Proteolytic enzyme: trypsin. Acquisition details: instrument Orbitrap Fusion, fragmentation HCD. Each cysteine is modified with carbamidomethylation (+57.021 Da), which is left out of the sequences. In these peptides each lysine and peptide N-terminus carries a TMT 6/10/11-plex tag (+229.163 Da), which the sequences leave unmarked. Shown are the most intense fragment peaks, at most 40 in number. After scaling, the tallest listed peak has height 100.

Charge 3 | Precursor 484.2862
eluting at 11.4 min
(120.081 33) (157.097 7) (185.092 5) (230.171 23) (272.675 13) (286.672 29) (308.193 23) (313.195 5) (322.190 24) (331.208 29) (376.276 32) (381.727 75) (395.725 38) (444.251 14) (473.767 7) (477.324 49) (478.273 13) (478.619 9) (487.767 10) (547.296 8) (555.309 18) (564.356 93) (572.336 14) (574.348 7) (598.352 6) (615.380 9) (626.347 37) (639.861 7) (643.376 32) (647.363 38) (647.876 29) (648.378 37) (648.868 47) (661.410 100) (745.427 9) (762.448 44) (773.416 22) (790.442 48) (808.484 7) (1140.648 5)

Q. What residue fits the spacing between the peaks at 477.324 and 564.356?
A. Subtraction gives 87.032, which matches the residue mass of serine (S) (87.032).

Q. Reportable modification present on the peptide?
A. None.

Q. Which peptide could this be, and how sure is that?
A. RGEAFPSTK
Match probability: 99%
Alternatives: nothing close

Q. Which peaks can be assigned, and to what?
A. 120.08 [immonium F]; 157.10 [int(PS-CO)]; 185.09 [int(PS)]; 230.17 [cleaved tag]; 286.67 [b3++]; 322.19 [b4++]; 331.21 [y4++]; 376.28 [y1+]; 395.73 [b5++]; 444.25 [b6++]; 477.32 [y2+]; 487.77 [b7++]; 555.31 [b3-NH3+]; 564.36 [y3+]; 572.34 [b3+]; 615.38 [a4+]; 626.35 [b4-NH3+]; 643.38 [b4+]; 661.41 [y4+]; 762.45 [a5+]; 773.42 [b5-NH3+]; 790.44 [b5+]; 808.48 [y5+]

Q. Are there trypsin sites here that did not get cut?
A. Uncut after R1; total 1.

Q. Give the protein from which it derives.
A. Uncharacterized protein (CHLRE_16g677000v5, A0A2K3CVB0), residues 392 to 400.

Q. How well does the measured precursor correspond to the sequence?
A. The theoretical m/z is 484.2855, which gives an error of +1.5 ppm.

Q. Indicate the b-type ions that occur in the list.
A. b3, b4, b5, b6 and b7.